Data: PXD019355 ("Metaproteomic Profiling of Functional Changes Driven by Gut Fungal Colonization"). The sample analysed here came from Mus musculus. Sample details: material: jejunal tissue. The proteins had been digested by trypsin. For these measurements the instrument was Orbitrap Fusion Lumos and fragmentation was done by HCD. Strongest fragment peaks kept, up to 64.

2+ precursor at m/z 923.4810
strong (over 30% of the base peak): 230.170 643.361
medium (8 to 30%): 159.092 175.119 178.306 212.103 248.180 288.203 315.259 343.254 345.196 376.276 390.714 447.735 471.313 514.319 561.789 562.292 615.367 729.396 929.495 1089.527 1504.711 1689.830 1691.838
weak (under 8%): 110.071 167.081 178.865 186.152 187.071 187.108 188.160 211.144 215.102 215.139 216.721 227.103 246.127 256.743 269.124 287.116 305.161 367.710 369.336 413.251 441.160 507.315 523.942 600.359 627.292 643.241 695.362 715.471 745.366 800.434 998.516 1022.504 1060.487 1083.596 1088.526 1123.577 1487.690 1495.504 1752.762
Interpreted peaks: 175.12 is y1 +R, 288.20 is y2 +L, 343.25 is b1 +[+229.1629]-I, 471.31 is b2 +Q, 600.36 is b3 +E, 729.40 is b4 +E, 800.43 is b5 +A, 1088.53 is b7 +QC[+57.0215], 315.26 is a1, 230.17 is intact tag, 1089.53 is b7 13C
Likeliest peptide: [+229.1629]-IQEEAQC[+57.0215]LVEELR
Match probability: 90%
Modified residues: a TMT 6/10/11-plex tag on the N-terminus and carbamidomethylation on C7; Formula: C75[13C]4H133N20[15N]O27S; Calculated mass: 1844.9505 Da; Error: -1.7 ppm; Matched intensity: 30%; Protein: Cytochrome P450 2B10 (Cyp2b10, P12791); Location: 146-158; Observed mass: 1844.947 Da; Residues the ladder does not order: Q6-C7, L8-E11